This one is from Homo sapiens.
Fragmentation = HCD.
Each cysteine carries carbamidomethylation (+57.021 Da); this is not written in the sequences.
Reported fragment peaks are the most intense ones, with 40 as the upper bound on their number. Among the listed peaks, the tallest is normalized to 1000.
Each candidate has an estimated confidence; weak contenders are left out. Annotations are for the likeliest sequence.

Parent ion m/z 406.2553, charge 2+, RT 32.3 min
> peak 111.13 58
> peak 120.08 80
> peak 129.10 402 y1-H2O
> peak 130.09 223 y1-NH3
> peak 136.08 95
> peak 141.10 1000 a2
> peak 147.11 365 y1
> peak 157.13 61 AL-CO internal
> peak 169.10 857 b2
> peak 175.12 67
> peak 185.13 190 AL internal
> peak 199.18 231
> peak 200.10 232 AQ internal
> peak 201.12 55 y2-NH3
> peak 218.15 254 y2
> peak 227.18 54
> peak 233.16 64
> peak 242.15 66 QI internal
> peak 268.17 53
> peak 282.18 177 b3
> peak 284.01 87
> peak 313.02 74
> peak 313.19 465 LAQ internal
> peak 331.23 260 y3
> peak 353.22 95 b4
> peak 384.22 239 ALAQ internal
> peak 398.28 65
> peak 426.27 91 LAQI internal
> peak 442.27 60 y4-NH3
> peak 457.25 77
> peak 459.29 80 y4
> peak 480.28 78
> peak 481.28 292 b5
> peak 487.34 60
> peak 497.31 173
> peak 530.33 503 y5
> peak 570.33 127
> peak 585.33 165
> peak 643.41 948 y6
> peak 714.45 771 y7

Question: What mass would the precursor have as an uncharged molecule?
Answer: That works out to 810.496 Da: (m/z − 1.00728) × 2.

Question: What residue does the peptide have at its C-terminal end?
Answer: K = lysine.

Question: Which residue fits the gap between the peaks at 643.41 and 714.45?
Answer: Gap 71.04: alanine (A), residue mass 71.04.

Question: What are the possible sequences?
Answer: {"PALAQIAK": 0.99}

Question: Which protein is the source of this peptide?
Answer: Glioma pathogenesis-related protein 1 (GLIPR1, P48060), residues 62 to 69.

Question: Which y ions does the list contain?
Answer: y1, y2, y3, y4, y5, y6 and y7.